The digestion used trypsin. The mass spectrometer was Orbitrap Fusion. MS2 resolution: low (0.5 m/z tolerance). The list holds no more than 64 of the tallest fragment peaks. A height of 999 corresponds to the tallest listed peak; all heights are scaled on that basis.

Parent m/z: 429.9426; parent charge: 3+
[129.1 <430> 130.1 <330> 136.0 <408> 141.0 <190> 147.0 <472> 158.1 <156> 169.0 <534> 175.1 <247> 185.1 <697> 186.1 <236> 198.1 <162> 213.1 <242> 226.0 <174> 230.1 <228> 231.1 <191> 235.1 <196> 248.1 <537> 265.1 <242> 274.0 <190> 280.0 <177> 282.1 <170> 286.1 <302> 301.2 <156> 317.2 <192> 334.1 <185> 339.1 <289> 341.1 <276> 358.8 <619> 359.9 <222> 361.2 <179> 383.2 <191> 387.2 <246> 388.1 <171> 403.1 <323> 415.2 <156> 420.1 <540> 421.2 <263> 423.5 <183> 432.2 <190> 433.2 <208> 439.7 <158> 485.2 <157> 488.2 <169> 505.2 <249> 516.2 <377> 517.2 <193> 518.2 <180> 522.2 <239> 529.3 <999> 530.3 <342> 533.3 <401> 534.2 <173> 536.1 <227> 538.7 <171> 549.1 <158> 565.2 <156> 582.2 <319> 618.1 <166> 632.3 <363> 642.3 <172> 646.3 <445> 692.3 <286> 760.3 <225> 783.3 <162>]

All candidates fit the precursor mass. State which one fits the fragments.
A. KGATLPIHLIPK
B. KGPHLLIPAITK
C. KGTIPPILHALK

Select B (KGPHLLIPAITK).

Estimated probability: 99%
Annotation:
147.0: y1 +K
248.1: y2 +T
361.2: y3 +I
432.2: y4 +A
529.3: y5 +P
642.3: y6 +I
420.1: b4
533.3: b5 +L
646.3: b6 +L
129.1: y1-H2O
230.1: y2-H2O
415.2: y4-NH3
169.0: b2-NH3
158.1: a2
505.2: a5
265.1: b3-H2O or y5++
530.3: y5 isotope
534.2: b5 isotope